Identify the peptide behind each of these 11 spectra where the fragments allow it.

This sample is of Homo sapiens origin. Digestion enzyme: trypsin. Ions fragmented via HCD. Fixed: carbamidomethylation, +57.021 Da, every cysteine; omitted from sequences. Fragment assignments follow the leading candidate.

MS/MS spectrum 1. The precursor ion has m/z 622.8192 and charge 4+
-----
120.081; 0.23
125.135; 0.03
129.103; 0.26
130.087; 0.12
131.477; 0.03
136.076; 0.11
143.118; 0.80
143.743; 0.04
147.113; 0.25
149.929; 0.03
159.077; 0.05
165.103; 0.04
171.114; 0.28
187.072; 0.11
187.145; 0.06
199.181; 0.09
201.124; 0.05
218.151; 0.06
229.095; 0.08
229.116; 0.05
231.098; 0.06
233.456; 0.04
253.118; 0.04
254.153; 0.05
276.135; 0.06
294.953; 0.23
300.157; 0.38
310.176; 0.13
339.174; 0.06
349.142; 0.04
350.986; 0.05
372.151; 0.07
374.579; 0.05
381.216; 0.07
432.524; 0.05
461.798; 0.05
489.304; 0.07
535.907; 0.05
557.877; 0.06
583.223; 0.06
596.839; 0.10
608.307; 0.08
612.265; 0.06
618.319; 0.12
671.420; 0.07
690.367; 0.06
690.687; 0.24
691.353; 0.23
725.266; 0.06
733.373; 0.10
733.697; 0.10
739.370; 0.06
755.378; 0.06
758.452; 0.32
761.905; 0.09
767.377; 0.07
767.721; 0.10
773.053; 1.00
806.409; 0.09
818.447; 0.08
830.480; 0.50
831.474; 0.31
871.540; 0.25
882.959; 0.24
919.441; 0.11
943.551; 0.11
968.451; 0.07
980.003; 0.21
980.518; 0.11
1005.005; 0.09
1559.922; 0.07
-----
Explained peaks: 147.11 (y1 +K); 310.18 (y2 +Y); 381.22 (y3 +A); 596.84 (y10^2); 761.91 (y13^2 +SNE); 818.45 (y14^2 +L); 882.96 (y15^2 +E); 980.00 (y17^2 +GH); 739.37 (y19^3 +EQ); 773.05 (y20^3 +T); 171.11 (b2 +AV); 129.10 (y1-H2O); 130.09 (y1-NH3); 254.15 (b3-H2O); 143.12 (a2); 618.32 (parent-NH3^4); 136.08 (immonium Y)
Possible identities:
* AVTEQGHELSNEERNLLSVAYK picked at isotope +1	80%
* AVTEQ[Deamidated]GHELSNEERNLLSVAYK	5%
The extra dalton could be deamidation or an isotope peak.
Neutral mass: 2487.248 Da (M+1 peak)

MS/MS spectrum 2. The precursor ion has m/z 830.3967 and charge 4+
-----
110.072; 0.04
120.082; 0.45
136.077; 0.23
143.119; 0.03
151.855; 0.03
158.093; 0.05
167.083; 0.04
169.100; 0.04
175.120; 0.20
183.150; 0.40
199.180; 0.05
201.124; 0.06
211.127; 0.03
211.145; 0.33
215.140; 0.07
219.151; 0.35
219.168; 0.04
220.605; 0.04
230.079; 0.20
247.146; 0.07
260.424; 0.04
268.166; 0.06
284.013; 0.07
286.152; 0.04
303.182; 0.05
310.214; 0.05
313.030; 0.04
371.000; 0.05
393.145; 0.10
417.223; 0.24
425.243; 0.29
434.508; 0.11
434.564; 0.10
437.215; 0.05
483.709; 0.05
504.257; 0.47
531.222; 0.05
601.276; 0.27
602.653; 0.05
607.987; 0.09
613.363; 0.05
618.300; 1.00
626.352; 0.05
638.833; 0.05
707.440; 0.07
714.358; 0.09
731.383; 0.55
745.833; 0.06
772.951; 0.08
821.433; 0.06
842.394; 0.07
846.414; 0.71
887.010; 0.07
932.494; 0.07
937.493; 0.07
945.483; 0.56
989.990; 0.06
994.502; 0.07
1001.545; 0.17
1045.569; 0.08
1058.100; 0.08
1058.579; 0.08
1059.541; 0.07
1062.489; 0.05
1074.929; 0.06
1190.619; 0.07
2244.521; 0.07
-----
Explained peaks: 175.12 (y1 +R); 303.18 (y2 +Q); 417.22 (y3 +N); 504.26 (y4 +S); 618.30 (y5 +N); 731.38 (y6 +L); 846.41 (y7 +D); 945.48 (y8 +V); 1058.58 (y9 +L); 247.15 (b2 +FV); 158.09 (y1-NH3); 286.15 (y2-NH3); 601.28 (y5-NH3); 714.36 (y6-NH3); 219.15 (a2); 183.15 (PL-CO internal); 211.15 (PL internal); 230.08 (DGG internal); 310.21 (PLV internal); 425.24 (PLVD internal); 120.08 (immonium F); 136.08 (immonium Y)
Possible identities:
* FVDGGMFATELEYM[Oxidation]RDPSTPLVDLNSNQR	45%
* FVDGGM[Oxidation]FATELEYMRDPSTPLVDLNSNQR	40%
Positional isomers that this scan does not fully resolve.
Neutral mass: 3317.558 Da

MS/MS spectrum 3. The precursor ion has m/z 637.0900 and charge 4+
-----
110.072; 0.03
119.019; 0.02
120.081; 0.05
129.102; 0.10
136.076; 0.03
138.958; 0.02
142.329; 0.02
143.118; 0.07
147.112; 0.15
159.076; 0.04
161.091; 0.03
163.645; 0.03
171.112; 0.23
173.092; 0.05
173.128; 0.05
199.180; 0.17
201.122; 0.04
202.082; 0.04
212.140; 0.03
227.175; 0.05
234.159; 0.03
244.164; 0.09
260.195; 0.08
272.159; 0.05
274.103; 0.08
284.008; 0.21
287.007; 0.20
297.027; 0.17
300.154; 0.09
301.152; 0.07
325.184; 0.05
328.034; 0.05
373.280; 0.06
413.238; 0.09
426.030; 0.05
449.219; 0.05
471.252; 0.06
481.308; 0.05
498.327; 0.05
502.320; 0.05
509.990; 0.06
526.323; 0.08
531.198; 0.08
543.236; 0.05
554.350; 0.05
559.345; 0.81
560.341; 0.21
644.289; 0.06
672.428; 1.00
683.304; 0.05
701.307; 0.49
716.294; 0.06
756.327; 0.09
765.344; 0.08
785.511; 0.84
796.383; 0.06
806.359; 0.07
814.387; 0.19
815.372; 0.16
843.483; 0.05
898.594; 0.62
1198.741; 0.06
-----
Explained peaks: 147.11 (y1 +K); 260.20 (y2 +L); 373.28 (y3 +L); 502.32 (y4 +E); 559.35 (y5 +G); 672.43 (y6 +I); 785.51 (y7 +I); 898.59 (y8 +L); 1198.74 (y11 +SNV); 171.11 (b2 +VA); 272.16 (b3 +T); 471.25 (b5 +AQ); 701.31 (b7 +DD); 814.39 (b8 +I); 129.10 (y1-H2O); 325.18 (b4-H2O); 683.30 (b7-H2O); 796.38 (b8-H2O); 143.12 (a2); 244.16 (a3); 159.08 (TG internal); 173.09 (AT internal); 199.18 (LI-CO internal); 202.08 (SN internal); 227.18 (LI internal); 274.10 (TGD internal); 300.15 (IGE internal); 413.24 (IIGE internal)
Possible identities:
* VATAQDDITGDGTTSNVLIIGELLK picked at isotope +1	90%
Modifications: none | Neutral mass: 2544.331 Da (M+1 peak)

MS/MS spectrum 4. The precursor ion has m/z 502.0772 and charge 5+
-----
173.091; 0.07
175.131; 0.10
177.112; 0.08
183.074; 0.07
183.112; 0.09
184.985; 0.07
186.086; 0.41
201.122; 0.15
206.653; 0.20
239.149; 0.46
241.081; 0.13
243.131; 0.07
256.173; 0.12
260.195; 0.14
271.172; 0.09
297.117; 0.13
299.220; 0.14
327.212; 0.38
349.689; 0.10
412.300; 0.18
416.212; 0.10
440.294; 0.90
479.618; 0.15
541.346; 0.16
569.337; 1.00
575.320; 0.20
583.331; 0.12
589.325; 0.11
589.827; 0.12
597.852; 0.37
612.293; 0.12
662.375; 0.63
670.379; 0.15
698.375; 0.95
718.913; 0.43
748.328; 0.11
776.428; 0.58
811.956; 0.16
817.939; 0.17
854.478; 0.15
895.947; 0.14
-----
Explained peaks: 260.20 (y2 +LK); 583.33 (y4 +WH); 597.85 (y9^2); 662.38 (y10^2 +E); 718.91 (y11^2 +L); 479.62 (y11^3); 776.43 (y12^2 +D); 811.96 (y13^2 +A); 256.17 (b2 +VR); 327.21 (b3 +A); 440.29 (b4 +L); 569.34 (b5 +E); 698.38 (b6 +E); 349.69 (b6^2); 239.15 (b2-NH3); 817.94 (b15-NH3^2); 299.22 (a3); 412.30 (a4); 670.38 (a6); 186.09 (AN internal); 243.13 (LE internal)
Possible identities:
* VRALEEANADLEVKIRDWHLK picked at isotope +1	90%
Modifications: none | Neutral mass: 2505.350 Da (M+1 peak)

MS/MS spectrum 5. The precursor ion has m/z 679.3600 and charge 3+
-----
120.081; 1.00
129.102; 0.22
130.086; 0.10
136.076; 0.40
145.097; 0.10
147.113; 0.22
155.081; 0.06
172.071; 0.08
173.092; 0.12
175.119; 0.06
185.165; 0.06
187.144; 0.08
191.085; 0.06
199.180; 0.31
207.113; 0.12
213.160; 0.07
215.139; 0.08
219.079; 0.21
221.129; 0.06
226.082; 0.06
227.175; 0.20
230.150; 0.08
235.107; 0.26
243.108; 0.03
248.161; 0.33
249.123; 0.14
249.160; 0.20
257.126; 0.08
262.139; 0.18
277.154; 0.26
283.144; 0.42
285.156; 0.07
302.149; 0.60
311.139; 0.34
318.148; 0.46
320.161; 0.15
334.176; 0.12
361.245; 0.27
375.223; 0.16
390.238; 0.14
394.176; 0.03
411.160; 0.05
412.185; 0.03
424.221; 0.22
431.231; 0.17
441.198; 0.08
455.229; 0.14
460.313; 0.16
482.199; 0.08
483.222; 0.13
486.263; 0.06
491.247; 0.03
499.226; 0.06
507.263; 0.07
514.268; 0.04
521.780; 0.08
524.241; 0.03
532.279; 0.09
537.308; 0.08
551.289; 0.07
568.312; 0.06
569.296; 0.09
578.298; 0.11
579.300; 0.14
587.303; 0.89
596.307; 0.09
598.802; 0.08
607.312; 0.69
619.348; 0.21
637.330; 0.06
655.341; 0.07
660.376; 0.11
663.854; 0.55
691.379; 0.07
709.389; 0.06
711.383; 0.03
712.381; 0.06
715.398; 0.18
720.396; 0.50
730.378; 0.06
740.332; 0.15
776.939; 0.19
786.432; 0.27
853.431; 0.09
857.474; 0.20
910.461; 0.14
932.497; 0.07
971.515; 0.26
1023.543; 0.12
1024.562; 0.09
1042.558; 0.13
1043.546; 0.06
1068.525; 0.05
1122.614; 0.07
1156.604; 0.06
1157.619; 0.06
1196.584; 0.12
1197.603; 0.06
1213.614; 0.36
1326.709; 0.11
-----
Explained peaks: 147.11 (y1 +K); 262.14 (y2 +D); 375.22 (y3 +L); 587.30 (y5 +PD); 715.40 (y6 +K); 786.43 (y7 +A); 857.47 (y8 +A); 971.52 (y9 +N); 486.26 (y9^2); 1042.56 (y10 +A); 521.78 (y10^2); 1156.60 (y11 +N); 1213.61 (y12 +G); 607.31 (y12^2); 1326.71 (y13 +I); 663.85 (y13^2); 720.40 (y14^2 +L); 776.94 (y15^2 +L); 173.09 (b2 +AT); 320.16 (b3 +F); 483.22 (b4 +Y); 596.31 (b5 +L); 709.39 (b6 +L); 129.10 (y1-H2O); 130.09 (y1-NH3); 569.30 (y5-H2O); 1196.58 (y12-NH3); 598.80 (y12-NH3^2); 655.34 (y13-NH3^2); 155.08 (b2-H2O); 302.15 (b3-H2O); 578.30 (b5-H2O); 691.38 (b6-H2O); 145.10 (a2); 455.23 (a4); 568.31 (a5); 172.07 (GN internal); 199.18 (LL-CO internal); 221.13 (TF-CO internal); 227.18 (LL internal); 243.11 (GNA internal); 249.12 (TF internal); 249.16 (YL-CO internal); 257.13 (ANA internal); 277.15 (YL internal); 283.14 (FY-CO internal); 285.16 (IGN internal); 311.14 (FY internal); 390.24 (YLL internal); 394.18 (TFY-H2O internal); 412.19 (TFY internal); 424.22 (FYL internal); 441.20 (PDLD internal); 537.31 (FYLL internal); 120.08 (immonium F); 136.08 (immonium Y); 579.30 (b5-H2O isotope)
Possible identities:
* ATFYLLIGNANAAKPDLDK picked at isotope +1	90%
Modifications: none | Neutral mass: 2035.058 Da (M+1 peak)

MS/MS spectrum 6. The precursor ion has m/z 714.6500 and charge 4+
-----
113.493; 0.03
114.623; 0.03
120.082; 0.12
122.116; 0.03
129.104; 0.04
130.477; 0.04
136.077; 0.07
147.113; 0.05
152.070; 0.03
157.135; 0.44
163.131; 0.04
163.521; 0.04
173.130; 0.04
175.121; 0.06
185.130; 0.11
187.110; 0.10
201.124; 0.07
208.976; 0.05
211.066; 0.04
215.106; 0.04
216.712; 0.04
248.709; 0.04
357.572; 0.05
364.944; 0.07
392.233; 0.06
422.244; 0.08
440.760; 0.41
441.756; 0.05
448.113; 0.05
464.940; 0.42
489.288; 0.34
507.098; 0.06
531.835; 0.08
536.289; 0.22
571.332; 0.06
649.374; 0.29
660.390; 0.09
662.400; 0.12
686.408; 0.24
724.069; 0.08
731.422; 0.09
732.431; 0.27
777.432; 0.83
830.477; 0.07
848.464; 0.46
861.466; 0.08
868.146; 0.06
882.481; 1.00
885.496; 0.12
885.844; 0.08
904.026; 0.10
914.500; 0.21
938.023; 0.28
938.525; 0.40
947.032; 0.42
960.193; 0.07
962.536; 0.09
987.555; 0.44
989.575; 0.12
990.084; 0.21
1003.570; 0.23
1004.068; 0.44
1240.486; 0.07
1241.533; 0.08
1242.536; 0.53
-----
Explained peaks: 147.11 (y1 +K); 422.24 (y4 +AGF); 536.29 (y5 +N); 649.37 (y6 +L); 777.43 (y8 +GA); 848.46 (y9 +A); 987.56 (y19^2); 885.84 (y25^3); 201.12 (b2 +LS); 882.48 (b8); 441.76 (b8^2); 129.10 (y1-H2O); 962.54 (b9-NH3); 173.13 (a2); 662.40 (PPLPTR internal); 120.08 (immonium F)
Possible identities:
* LSLARM[Oxidation]PPPLPTRVDFSLAGALNAGFK	90%
Modifications: oxidation on M6 | Neutral mass: 2854.571 Da

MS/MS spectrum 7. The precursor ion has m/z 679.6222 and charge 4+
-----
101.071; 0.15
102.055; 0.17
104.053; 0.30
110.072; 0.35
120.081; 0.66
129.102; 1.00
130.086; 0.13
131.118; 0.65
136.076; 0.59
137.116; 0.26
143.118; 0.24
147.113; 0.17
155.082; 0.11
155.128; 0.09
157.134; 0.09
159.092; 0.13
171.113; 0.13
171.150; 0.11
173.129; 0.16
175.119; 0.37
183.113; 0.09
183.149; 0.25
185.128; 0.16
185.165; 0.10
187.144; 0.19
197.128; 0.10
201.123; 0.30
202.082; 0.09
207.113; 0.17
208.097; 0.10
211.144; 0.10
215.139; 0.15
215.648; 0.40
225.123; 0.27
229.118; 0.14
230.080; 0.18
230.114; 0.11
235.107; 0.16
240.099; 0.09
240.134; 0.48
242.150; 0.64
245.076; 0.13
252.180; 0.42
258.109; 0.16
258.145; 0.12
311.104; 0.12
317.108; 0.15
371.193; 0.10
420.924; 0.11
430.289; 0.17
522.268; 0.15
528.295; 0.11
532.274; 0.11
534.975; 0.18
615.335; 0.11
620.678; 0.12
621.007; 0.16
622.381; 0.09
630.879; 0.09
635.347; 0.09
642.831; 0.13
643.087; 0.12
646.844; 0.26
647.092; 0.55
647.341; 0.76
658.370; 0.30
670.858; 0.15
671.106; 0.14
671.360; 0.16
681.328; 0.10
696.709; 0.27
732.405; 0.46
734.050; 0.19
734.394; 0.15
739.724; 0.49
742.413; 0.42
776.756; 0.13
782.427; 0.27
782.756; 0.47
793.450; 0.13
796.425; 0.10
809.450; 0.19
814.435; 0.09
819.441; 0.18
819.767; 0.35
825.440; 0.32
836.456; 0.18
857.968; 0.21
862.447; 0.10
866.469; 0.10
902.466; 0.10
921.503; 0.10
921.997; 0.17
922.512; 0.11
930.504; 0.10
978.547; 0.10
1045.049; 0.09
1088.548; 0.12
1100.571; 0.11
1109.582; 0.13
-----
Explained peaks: 175.12 (y1 +R); 430.29 (y3 +RV); 215.65 (y3^2); 630.88 (y10^2); 420.92 (y10^3); 534.98 (y13^3 +LND); 930.50 (y15^2 +QE); 620.68 (y15^3); 658.37 (y16^3 +L); 696.71 (y17^3 +D); 739.72 (y18^3 +E); 782.43 (y19^3 +K); 825.44 (y20^3 +E); 242.15 (b2 +LQ); 371.19 (b3 +E); 793.45 (y13-NH3^2); 857.97 (y14-NH3^2); 921.50 (y15-H2O^2); 922.00 (y15-NH3^2); 978.55 (y16-NH3^2); 1100.57 (y18-NH3^2); 225.12 (b2-NH3); 101.07 (immonium Q); 102.06 (immonium E); 136.08 (immonium Y); 621.01 (y15^3 isotope); 782.76 (y19^3 isotope)
Possible identities:
* LQEKEDLQELNDRLAVYIDRVR	99%
Modifications: none | Neutral mass: 2714.460 Da

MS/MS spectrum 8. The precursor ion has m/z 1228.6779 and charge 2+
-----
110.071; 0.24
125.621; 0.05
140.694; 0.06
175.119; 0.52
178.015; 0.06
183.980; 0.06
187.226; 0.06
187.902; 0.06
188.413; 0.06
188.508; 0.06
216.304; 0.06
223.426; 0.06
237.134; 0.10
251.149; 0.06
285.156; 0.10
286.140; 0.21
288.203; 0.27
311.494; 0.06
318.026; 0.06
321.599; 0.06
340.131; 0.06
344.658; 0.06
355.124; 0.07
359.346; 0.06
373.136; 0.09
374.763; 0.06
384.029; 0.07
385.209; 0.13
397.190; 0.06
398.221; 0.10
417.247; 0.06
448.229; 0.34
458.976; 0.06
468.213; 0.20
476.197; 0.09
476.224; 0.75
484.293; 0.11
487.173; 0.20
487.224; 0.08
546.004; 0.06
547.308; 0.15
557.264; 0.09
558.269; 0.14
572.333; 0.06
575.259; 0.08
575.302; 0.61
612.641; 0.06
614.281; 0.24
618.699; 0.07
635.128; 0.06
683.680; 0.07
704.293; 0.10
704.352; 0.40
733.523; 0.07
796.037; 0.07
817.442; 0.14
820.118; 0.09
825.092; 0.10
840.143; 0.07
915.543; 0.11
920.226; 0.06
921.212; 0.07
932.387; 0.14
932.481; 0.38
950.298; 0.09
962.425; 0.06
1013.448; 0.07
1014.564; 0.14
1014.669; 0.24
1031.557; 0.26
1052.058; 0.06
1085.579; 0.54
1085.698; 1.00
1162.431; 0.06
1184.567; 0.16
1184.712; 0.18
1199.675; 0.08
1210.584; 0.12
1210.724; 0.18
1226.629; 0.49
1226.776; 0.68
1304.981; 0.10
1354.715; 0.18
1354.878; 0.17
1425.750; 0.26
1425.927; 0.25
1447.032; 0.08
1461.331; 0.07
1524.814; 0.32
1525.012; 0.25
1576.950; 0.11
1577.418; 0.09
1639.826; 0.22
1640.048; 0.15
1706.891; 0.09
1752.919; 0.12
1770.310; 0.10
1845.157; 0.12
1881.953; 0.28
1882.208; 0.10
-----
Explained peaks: 175.12 (y1 +R); 288.20 (y2 +I); 417.25 (y3 +E); 476.22 (b4); 575.30 (b5 +V); 558.27 (b5-NH3); 1639.83 (b15-NH3); 448.23 (a4); 110.07 (immonium H)
Possible identities:
* [Gln->pyro-Glu]-QQVHVELDVAKPDLTAALKEIR	60%
Neutral mass: 2455.341 Da

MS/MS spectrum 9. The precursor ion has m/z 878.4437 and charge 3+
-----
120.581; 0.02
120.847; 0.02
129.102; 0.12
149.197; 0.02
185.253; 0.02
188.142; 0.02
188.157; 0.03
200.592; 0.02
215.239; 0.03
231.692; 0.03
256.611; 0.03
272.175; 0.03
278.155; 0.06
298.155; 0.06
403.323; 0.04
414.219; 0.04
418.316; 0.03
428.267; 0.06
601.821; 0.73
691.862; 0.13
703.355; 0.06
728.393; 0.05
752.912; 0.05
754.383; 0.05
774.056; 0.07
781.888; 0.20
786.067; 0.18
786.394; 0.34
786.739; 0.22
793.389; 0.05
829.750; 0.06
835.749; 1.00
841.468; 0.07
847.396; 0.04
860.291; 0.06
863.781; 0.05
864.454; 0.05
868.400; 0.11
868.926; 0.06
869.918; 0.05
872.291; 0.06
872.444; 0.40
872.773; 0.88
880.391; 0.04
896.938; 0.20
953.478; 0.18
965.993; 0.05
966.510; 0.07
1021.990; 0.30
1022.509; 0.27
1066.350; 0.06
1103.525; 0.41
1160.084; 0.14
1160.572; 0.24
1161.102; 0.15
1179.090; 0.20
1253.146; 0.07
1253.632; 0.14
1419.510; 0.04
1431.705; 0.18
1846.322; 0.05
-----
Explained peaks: 278.16 (y2 +MK); 703.36 (y6); 601.82 (y10^2); 781.89 (y14^2); 896.94 (y16^2 +TE); 953.48 (y17^2 +L); 1021.99 (y18^2 +H); 1103.53 (y19^2 +Y); 1160.08 (y20^2 +I); 835.75 (y21^3 +W); 428.27 (b3 +KWI); 728.39 (b5 +YH); 841.47 (b6 +L); 1431.71 (b12); 965.99 (b16^2); 129.10 (y1-H2O); 298.16 (b2-NH3); 872.44 (parent-H2O^3); 872.77 (parent-NH3^3); 414.22 (IYH internal)
Possible identities:
* KWIYHLTEGSTDLRTEGRPDMK	90%
Modifications: none | Neutral mass: 2632.309 Da

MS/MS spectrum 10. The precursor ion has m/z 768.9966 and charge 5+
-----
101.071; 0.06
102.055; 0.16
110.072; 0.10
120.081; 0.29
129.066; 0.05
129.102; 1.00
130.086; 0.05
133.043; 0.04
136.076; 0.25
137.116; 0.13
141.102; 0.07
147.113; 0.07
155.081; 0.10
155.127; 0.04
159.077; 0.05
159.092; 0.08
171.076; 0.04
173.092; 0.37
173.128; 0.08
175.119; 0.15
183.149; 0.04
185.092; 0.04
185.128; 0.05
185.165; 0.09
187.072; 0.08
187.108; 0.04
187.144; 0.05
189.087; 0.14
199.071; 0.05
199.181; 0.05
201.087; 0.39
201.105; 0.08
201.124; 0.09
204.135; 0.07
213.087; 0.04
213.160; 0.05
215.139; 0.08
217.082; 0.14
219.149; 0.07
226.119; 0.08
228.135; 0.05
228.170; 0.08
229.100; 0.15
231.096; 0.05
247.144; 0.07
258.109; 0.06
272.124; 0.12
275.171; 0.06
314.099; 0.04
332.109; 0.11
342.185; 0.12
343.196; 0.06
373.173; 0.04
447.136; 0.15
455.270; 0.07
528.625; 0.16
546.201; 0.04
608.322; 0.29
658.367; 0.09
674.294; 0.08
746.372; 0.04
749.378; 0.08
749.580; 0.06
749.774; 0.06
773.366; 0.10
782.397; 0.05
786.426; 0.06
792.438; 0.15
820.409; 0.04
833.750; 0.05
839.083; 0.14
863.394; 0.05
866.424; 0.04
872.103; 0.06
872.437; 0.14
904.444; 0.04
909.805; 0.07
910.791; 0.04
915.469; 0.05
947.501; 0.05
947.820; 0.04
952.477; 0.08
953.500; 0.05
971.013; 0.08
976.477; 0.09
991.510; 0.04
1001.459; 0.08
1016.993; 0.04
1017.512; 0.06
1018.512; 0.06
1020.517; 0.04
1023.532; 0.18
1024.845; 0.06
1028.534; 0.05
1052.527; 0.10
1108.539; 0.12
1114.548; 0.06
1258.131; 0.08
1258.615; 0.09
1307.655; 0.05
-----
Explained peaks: 175.12 (y1 +R); 658.37 (y6); 786.43 (y7 +Q); 915.47 (y8 +E); 792.44 (y14^2); 528.63 (y14^3); 971.01 (y17^2 +LED); 1028.53 (y18^2 +D); 1108.54 (y19^2 +C); 1258.13 (y22^2 +GNK); 839.08 (y22^3); 1307.66 (y23^2 +V); 872.10 (y23^3); 909.81 (y24^3 +L); 947.50 (y25^3 +I); 1023.53 (y27^3 +PM); 228.17 (b2 +VK); 343.20 (b3 +D); 674.29 (b6 +TDD); 773.37 (b7 +V); 1001.46 (b9 +PM); 1114.55 (b10 +I); 749.38 (b14^2); 455.27 (y4-H2O); 314.10 (DTD-H2O internal); 332.11 (DTD internal); 342.19 (PMI internal); 447.14 (DTDD internal); 101.07 (immonium Q); 102.06 (immonium E); 133.04 (immonium C(cam)); 872.44 (y23^3 isotope)
Possible identities:
* VKDTDDVPMILVGNKCDLEDERVVGKEQGQNLAR	99%
Modifications: only the fixed ones | Neutral mass: 3839.947 Da

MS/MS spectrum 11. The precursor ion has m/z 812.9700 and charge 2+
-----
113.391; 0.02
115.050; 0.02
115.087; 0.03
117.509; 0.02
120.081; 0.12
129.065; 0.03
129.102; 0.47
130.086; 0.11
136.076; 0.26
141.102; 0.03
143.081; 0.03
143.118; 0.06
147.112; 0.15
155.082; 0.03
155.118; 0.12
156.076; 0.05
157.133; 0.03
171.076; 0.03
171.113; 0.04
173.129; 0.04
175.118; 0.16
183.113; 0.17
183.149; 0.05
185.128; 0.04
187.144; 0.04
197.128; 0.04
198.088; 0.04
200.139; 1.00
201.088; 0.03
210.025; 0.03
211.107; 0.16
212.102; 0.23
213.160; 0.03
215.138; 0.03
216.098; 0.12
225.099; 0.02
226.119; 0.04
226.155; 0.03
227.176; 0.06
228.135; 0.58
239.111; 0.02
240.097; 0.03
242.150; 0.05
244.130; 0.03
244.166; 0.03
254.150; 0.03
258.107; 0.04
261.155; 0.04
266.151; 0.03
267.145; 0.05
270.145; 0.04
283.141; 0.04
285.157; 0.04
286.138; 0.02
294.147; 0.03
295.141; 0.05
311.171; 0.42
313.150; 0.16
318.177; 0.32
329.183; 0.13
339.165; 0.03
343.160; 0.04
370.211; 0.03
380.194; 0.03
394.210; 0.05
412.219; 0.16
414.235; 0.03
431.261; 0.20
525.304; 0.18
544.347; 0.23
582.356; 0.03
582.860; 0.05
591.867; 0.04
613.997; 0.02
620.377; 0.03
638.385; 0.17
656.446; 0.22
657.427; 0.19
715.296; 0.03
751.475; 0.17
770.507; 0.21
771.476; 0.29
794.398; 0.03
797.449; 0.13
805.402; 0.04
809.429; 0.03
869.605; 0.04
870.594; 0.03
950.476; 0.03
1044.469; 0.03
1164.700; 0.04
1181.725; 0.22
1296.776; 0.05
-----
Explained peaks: 147.11 (y1 +K); 261.16 (y2 +N); 318.18 (y3 +G); 431.26 (y4 +I); 544.35 (y5 +L); 657.43 (y6 +I); 770.51 (y7 +I); 1181.73 (y11); 1296.78 (y12 +N[Deamidated]); 228.14 (b2 +NL); 329.18 (b3 +T); 129.10 (y1-H2O); 130.09 (y1-NH3); 244.13 (y2-NH3); 414.24 (y4-NH3); 1164.70 (y11-NH3); 582.36 (y11-H2O^2); 582.86 (y11-NH3^2); 211.11 (b2-NH3); 311.17 (b3-H2O); 950.48 (b9-H2O); 200.14 (a2); 143.12 (IG-CO internal); 171.11 (IG internal); 187.14 (LT-CO internal); 197.13 (LT-H2O internal); 198.09 (NT-H2O internal); 212.10 (PN internal); 213.16 (VI internal); 215.14 (LT internal); 216.10 (NT internal); 227.18 (II internal); 285.16 (IGN internal); 295.14 (PNT-H2O internal); 313.15 (PNT internal); 412.22 (PNTV internal); 525.30 (PNTVI internal); 638.39 (PNTVII internal)
Possible identities:
* NLTN[Deamidated]PNTVIILIGNK	95%
Modifications: deamidation on N4 | Neutral mass: 1623.925 Da